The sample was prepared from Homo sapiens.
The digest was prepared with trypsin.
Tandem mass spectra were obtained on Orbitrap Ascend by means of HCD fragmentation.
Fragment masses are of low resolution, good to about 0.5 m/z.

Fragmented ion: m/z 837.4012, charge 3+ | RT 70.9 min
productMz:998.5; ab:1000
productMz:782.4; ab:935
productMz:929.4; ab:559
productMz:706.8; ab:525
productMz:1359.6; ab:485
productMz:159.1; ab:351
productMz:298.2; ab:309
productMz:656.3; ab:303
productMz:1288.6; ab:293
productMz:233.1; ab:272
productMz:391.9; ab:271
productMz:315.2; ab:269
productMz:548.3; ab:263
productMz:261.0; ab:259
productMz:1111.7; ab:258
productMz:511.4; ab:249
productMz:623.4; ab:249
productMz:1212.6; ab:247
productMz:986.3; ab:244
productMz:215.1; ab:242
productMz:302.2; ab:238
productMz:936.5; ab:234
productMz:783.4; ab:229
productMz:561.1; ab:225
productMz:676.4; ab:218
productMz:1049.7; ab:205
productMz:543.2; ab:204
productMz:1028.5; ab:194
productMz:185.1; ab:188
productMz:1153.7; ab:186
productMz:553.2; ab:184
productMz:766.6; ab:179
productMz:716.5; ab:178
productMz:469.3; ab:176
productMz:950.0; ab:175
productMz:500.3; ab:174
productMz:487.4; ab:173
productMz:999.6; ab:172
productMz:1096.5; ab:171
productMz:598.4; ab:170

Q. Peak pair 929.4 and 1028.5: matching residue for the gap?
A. The gap amounts to 99.1; the matching residue is valine (V) at residue mass 99.1.

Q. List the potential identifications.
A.
1. WDLPLSDMYTPYVFPSENGLR[+10.0083], 0.99

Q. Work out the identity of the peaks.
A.
- immonium W, 159.1
- y1, 185.1
- y2, 298.2
- b2, 302.2
- y7²⁺, 391.9
- y4, 469.3
- y5, 598.4
- y7, 782.4
- y7 isotope, 783.4
- y8, 929.4
- y9, 1028.5
- y20-H2O²⁺, 1153.7
- y11, 1288.6

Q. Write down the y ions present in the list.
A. y1, y2, y4, y5, y7, y8, y9 and y11.